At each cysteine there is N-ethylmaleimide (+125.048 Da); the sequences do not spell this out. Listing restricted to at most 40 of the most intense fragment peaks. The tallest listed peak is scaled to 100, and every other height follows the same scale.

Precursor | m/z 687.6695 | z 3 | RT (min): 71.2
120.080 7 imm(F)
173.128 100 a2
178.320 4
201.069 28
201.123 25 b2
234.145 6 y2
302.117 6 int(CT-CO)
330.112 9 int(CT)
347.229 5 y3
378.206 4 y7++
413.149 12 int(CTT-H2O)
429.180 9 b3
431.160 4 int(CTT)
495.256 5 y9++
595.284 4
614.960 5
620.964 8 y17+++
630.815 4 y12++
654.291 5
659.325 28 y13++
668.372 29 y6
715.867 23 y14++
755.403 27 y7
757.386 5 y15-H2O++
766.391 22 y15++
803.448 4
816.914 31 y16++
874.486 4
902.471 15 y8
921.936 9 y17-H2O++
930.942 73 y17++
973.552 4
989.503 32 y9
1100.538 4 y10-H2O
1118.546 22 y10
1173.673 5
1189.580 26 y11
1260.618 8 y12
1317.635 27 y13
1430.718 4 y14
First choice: SLCTTLGAAESFSPSHLSK [0.99]
Monoisotopic mass: 2059.9885 Da
Precursor error: -0.9 ppm
Share of listed intensity explained: 90%
Bonds covered: 14 of 18
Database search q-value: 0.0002
Order not fixed by the main ion series: S1-L2, P14-H16, S18-K19

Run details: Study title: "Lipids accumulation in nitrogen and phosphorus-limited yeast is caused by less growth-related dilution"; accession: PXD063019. The study covers Yarrowia lipolytica and Rhodotorula toruloides. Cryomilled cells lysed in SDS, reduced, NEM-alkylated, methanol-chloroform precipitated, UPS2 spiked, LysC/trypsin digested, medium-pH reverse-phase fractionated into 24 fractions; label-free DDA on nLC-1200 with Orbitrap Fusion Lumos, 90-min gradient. Sample details: strain: IFO0880; material: cells; method: label-free data-dependent acquisition, Orbitrap Fusion Lumos. Proteolysis was carried out with trypsin. The peptide ions were fragmented by HCD.